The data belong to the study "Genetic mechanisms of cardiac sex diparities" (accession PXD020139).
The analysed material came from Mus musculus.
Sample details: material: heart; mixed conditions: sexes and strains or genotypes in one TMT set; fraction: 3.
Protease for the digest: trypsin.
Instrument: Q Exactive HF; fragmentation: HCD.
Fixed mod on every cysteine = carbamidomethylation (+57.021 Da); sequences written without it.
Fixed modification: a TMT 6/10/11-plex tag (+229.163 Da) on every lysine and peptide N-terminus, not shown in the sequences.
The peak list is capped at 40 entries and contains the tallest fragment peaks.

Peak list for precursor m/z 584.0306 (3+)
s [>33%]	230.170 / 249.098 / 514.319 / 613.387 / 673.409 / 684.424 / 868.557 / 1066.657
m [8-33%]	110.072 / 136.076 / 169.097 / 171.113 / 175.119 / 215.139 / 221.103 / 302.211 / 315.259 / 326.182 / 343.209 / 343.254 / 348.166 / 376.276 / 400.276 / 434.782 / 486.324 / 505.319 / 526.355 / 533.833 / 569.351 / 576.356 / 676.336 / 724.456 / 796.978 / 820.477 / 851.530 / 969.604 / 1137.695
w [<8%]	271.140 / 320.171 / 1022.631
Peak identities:
m/z 169.097: int(AP)
m/z 171.113: int(VA)
m/z 175.119: y1
m/z 230.170: cleaved tag
m/z 271.140: int(GNV)
m/z 315.259: a1
m/z 326.182: y3-NH3
m/z 343.209: y3
m/z 343.254: b1
m/z 400.276: b2
m/z 434.782: y6 2+
m/z 486.324: a3
m/z 514.319: b3
m/z 526.355: int(PAK)
m/z 533.833: y8 2+
m/z 569.351: y9 2+
m/z 613.387: b4
m/z 684.424: b5
m/z 724.456: int(PTPAK)
m/z 851.530: y6-NH3
m/z 868.557: y6
m/z 969.604: y7
m/z 1066.657: y8
m/z 1137.695: y9
Possible peptides:
  LGNVAPTPAKPAR | confident, 99%
Molecular formula: C73[13C]8H138N20[15N]2O20 | Calculated monoisotopic mass: 1749.0667 Da | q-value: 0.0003 | Organism: Mus musculus | Neutral mass: 1749.070 Da